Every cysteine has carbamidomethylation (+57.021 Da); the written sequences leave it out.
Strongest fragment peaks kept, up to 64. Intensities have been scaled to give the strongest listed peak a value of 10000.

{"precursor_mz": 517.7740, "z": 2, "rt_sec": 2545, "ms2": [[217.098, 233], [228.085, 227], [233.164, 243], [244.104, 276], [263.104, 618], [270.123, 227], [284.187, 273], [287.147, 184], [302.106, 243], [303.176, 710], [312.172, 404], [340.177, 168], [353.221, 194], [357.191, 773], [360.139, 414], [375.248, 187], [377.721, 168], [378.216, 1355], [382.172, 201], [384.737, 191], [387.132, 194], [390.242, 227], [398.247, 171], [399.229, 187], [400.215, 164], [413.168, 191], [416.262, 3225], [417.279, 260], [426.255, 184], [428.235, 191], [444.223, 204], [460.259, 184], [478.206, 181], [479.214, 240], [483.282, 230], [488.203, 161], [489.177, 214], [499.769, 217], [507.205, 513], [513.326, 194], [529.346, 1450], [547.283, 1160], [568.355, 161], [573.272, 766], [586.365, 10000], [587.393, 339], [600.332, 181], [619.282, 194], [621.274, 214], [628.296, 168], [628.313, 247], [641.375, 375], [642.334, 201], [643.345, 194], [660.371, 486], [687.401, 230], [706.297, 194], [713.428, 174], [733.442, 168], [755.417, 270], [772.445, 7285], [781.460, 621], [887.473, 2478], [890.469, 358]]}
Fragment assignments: 303.176 is y3 +AGR | 416.262 is y4 +L | 529.346 is y5 +L | 586.365 is y6 +G | 772.445 is y7 +W | 887.473 is y8 +D | 263.104 is b2 +FD | 619.282 is b5 +WGL | 399.229 is y4-NH3 | 755.417 is y7-NH3 | 378.216 is y7-NH3²⁺ | 357.191 is internal-WGL
Best match: FDWGLLAGR
Confidence: 99%
Alternatives: nothing close
PTMs: none
Molecular formula: C49H71N13O12
Calculated mass: 1033.5345 Da
Precursor error: -1.0 ppm
Share of listed intensity explained: 67%
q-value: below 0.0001
Protein: N-(5'-phosphoribosyl)anthranilate isomerase (trpF, P12289)
Position in protein: 152-160
Stretches of unproven order: A7-R9

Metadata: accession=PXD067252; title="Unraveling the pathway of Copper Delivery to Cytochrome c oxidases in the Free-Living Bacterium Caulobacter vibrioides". Sample species: Caulobacter vibrioides NA1000. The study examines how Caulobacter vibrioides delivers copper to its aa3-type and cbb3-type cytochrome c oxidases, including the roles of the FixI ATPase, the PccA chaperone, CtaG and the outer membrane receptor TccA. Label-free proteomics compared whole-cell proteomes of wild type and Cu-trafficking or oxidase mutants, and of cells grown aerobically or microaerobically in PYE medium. The sample: strain: NA1000; material: whole cells. enzyme=trypsin. Run on timsTOF Pro.